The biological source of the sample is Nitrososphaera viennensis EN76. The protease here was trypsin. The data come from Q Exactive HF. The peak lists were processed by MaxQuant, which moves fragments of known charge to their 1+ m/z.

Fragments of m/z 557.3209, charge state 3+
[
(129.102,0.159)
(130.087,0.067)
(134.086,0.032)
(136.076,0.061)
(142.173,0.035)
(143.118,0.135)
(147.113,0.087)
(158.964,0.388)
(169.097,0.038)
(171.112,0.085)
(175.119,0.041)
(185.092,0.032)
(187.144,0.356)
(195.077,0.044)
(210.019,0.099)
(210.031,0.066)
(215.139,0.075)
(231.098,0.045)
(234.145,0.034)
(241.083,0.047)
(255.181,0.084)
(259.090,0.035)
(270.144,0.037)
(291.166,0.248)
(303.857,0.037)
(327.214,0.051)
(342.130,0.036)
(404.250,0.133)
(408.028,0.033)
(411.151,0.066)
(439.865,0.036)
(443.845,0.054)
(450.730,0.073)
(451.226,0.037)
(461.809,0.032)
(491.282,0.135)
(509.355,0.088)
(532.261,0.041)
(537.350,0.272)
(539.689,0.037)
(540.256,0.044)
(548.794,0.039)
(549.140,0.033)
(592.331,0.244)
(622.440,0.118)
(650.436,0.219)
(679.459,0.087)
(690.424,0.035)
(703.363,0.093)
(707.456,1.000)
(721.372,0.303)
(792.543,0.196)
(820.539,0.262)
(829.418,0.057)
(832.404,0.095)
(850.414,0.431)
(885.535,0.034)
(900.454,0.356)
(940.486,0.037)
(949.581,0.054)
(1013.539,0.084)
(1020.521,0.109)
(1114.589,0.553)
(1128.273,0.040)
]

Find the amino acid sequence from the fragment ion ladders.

A neutral mass of 1668.941 Da follows from the precursor at m/z 557.3209 with charge 3+.

y series, C-terminal end first, starting from the mass of water plus a proton (19.018):
y1 147.113: +128.095 = K
y2 234.145: +87.032 = S
y3 291.166: +57.021 = G
y4 404.250: +113.084 = L/I
y5 491.282: +87.032 = S
y6 592.331: +101.049 = T
y7 721.372: +129.041 = E
y8 850.414: +129.042 = E
y10 1020.521: +170.107 = possibly A + V, or G + L/I (order not shown)
Last y ion to whole peptide (MH+): 649.43 = an unread stretch

Take a proton (1.007) as the start and read the b series from the N-terminus:
b2 171.112: +170.105 = possibly A + V, or G + L/I (order not shown)
b3 327.214: +156.102 = R
b5 537.350: +210.136 = possibly L/I + P (order not shown)
b6 650.436: +113.086 = L/I
b7 707.456: +57.020 = G
b8 820.539: +113.083 = L/I
b9 949.581: +129.042 = E

Reading, N- to C-terminus: {170.105}R{210.136}LGLEETSLGSK (unresolved stretches are given as masses). Any L could be I.

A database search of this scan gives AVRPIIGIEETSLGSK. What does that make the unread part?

AV accounts for the 170.105 gap (calc. 170.106).
PI accounts for the 210.136 gap (calc. 210.137).
Total: 1668.941 Da calculated, 1668.941 Da from the precursor.

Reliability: 0.99
Fragment annotation: {"129.10": "y_1-H2O", "130.09": "y_1-NH3", "143.12": "a_2", "147.11": "y_1", "171.11": "b_2", "231.10": "ET internal", "234.15": "y_2", "241.08": "EE-H2O internal", "259.09": "EE internal", "291.17": "y_3", "327.21": "b_3", "404.25": "y_4", "491.28": "y_5", "509.36": "a_5", "537.35": "b_5", "592.33": "y_6", "622.44": "a_6", "650.44": "b_6", "679.46": "a_7", "690.42": "b_7-NH3", "703.36": "y_7-H2O", "707.46": "b_7", "721.37": "y_7", "792.54": "a_8", "820.54": "b_8", "832.40": "y_8-H2O", "850.41": "y_8", "949.58": "b_9", "1020.52": "y_10"}